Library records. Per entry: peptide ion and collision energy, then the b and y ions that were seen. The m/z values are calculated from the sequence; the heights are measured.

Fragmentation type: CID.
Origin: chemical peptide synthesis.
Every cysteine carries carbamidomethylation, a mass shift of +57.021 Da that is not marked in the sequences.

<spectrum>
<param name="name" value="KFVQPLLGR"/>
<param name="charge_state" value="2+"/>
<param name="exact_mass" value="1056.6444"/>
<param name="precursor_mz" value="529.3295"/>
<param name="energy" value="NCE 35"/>
<mz>175.119 232.140 252.152 276.171 300.679 342.214 345.224 357.221 375.239 391.748 413.763 442.274 458.309 465.282 503.298 555.361 600.350 683.420 713.434 782.488 826.519 883.540 929.557</mz>
<intensity>13 6 2 9 2 7 8 13 13 4 4 7 16 9 19 88 6 41 5 69 4 7 100</intensity>
<annotation>"y1" "y2" "b4++" "b2" "b5++" "y6++" "y3" "b6++" "b3" "y7++" "b7++" "b8++" "y4" "y8++" "b4" "y5" "b5" "y6" "b6" "y7" "b7" "b8" "y8"</annotation>
</spectrum>

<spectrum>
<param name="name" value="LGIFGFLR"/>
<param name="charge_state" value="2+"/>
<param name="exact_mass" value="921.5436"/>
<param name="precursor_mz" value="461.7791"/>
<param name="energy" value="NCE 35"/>
<mz>171.113 175.119 284.197 288.203 376.726 405.237 431.265 435.271 488.287 492.293 635.355 639.361 748.439 752.445 809.467</mz>
<intensity>6 3 24 5 40 2 20 10 5 63 3 100 4 15 13</intensity>
<annotation>"b2" "y1" "b3" "y2" "y6++" "y7++" "b4" "y3" "b5" "y4" "b6" "y5" "b7" "y6" "y7"</annotation>
</spectrum>

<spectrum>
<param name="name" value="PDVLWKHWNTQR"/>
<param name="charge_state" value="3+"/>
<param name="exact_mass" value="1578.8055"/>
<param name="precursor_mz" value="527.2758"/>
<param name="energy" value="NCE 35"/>
<mz>175.119 213.087 303.178 312.155 352.677 370.211 404.225 421.207 425.239 438.740 485.254 518.268 578.294 588.801 611.319 634.836 639.325 684.370 703.354 704.347 739.414 741.884 841.406 969.501</mz>
<intensity>4 29 1 21 2 1 6 46 10 8 13 44 57 3 10 67 2 100 4 34 7 63 19 2</intensity>
<annotation>"y1" "b2" "y2" "b3" "y5++" "b6++" "y3" "y6++" "b4" "b7++" "y7++" "y4" "y8++" "b9++" "b5" "y9++" "b10++" "y10++" "b11++" "y5" "b6" "y11++" "y6" "y7"</annotation>
</spectrum>

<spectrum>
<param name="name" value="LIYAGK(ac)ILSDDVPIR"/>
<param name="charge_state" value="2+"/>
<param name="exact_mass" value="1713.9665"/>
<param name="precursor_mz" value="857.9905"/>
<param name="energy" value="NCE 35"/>
<mz>385.256 390.239 461.276 484.324 518.297 599.351 627.856 688.403 714.378 744.906 801.487 914.571 1001.603 1027.578 1116.630 1197.684 1231.657 1254.705 1325.742 1330.725 1488.806 1540.862</mz>
<intensity>100 4 1 16 2 10 1 20 21 31 75 60 10 21 6 5 10 13 8 76 2 3</intensity>
<annotation>"y3" "b3" "b4" "y4" "b5" "y5" "y11++" "b6" "y6" "y13++" "b7" "b8" "b9" "y9" "b10" "y10" "b11" "y11" "y12" "b12" "y13" "b14"</annotation>
</spectrum>

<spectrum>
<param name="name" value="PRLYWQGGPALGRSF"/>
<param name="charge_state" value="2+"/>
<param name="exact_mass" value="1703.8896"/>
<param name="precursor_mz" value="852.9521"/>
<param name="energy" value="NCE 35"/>
<mz>254.161 367.245 374.211 409.219 431.233 451.238 466.241 479.748 495.262 528.275 530.309 563.793 579.325 588.301 620.335 648.846 650.362 669.833 716.388 726.375 747.415 770.413 804.436 844.446 861.458 901.468 958.489 989.516 1055.542 1126.579 1175.596 1239.663 1296.685 1338.659 1451.743 1452.786</mz>
<intensity>5 5 3 3 2 13 13 3 3 5 10 5 8 3 3 5 5 8 28 49 33 100 44 66 34 15 25 34 5 21 30 31 11 26 33 20</intensity>
<annotation>"b2" "b3" "y7++" "y3" "y9++" "b7++" "y4" "b8++" "y10++" "b9++" "b4" "b10++" "y5" "y11++" "b11++" "b12++" "y6" "y12++" "b5" "y13++" "y7" "b14++" "y8" "b6" "y9" "b7" "b8" "y10" "b9" "b10" "y11" "b11" "b12" "y12" "y13" "b13"</annotation>
</spectrum>

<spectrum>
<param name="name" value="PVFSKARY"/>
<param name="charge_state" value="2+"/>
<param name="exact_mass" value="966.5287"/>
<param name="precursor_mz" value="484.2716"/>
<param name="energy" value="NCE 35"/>
<mz>182.081 197.128 269.161 280.166 312.677 338.182 344.197 386.211 393.735 409.219 431.229 435.745 537.314 559.324 624.346 630.361 771.415 786.462 870.483</mz>
<intensity>14 23 1 2 2 4 8 53 20 18 6 33 11 6 31 2 100 9 6</intensity>
<annotation>"y1" "b2" "y4++" "b5++" "y5++" "y2" "b3" "y6++" "b7++" "y3" "b4" "y7++" "y4" "b5" "y5" "b6" "y6" "b7" "y7"</annotation>
</spectrum>

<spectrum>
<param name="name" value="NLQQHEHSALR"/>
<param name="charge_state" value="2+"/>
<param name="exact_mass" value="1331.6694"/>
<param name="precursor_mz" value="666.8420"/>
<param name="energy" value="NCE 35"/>
<mz>228.134 288.203 292.169 311.159 356.193 359.240 375.680 425.220 444.210 446.272 484.251 487.726 489.249 523.244 553.279 579.786 583.331 609.821 621.310 712.374 750.353 849.433 887.412 974.444 977.491 1045.481 1105.550 1158.565</mz>
<intensity>8 8 8 4 33 15 12 12 4 54 12 6 10 12 100 12 85 33 52 65 50 100 35 10 79 8 69 23</intensity>
<annotation>"b2" "y2" "y5++" "b5++" "b3" "y3" "b6++" "y7++" "b7++" "y4" "b4" "b8++" "y8++" "b9++" "y9++" "b10++" "y5" "y10++" "b5" "y6" "b6" "y7" "b7" "b8" "y8" "b9" "y9" "b10"</annotation>
</spectrum>

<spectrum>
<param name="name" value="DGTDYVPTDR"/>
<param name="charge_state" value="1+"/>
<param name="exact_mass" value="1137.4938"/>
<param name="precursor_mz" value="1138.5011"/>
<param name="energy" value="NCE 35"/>
<mz>488.246 587.315 750.378 865.405 1023.474</mz>
<intensity>5 2 47 2 100</intensity>
<annotation>"y4" "y5" "y6" "y7" "y9"</annotation>
</spectrum>

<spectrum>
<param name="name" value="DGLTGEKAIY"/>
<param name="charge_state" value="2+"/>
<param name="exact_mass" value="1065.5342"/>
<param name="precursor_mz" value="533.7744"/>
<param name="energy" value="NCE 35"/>
<mz>182.081 286.140 295.165 387.187 443.237 444.209 447.750 476.261 494.297 573.251 623.340 680.361 701.346 772.384 781.409 885.468</mz>
<intensity>37 9 7 16 12 7 3 2 3 3 3 18 2 20 29 100</intensity>
<annotation>"y1" "b3" "y2" "b4" "b9++" "b5" "y8++" "y9++" "y4" "b6" "y5" "y6" "b7" "b8" "y7" "b9"</annotation>
</spectrum>